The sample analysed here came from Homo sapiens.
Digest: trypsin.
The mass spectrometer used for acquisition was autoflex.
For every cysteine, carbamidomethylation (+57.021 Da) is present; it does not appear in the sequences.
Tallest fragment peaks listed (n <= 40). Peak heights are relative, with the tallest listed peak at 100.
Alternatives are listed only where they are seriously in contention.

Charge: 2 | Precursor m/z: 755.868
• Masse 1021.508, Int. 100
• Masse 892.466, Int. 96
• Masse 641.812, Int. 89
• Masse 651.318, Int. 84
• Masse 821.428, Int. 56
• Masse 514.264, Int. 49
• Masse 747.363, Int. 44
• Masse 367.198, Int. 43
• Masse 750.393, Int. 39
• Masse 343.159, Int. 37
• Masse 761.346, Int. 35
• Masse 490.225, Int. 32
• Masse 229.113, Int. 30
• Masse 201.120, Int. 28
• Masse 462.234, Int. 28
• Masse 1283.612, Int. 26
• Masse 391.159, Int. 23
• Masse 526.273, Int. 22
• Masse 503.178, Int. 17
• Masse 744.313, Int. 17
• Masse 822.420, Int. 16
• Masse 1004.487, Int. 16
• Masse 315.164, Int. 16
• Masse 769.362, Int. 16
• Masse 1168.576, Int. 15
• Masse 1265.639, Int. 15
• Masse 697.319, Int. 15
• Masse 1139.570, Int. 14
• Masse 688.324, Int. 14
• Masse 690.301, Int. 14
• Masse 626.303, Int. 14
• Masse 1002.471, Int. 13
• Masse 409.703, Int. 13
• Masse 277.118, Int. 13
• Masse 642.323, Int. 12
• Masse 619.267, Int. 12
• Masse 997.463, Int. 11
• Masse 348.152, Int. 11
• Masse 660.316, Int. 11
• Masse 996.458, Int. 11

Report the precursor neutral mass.
1509.721 Da, which is the difference m/z − 1.00728 multiplied by 2.

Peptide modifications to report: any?
No modifications to list.

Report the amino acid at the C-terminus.
Lysine (K)

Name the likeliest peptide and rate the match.
VENFEAAVHFYGK, 99%

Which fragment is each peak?
201.120 a2, 277.118 FE internal, 315.164 a3, 343.159 b3, 348.152 FEA internal, 367.198 y3, 391.159 ENF internal, 462.234 a4, 490.225 b4, 514.264 y4, 619.267 b5, 641.812 y11^2, 651.318 y5, 690.301 b6, 697.319 y12-18^2, 744.313 b7-17, 747.363 parent-17^2, 750.393 y6, 761.346 b7, 821.428 y7, 892.466 y8, 997.463 b9, 1004.487 y9-17, 1021.508 y9, 1168.576 y10

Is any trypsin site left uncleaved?
There are none.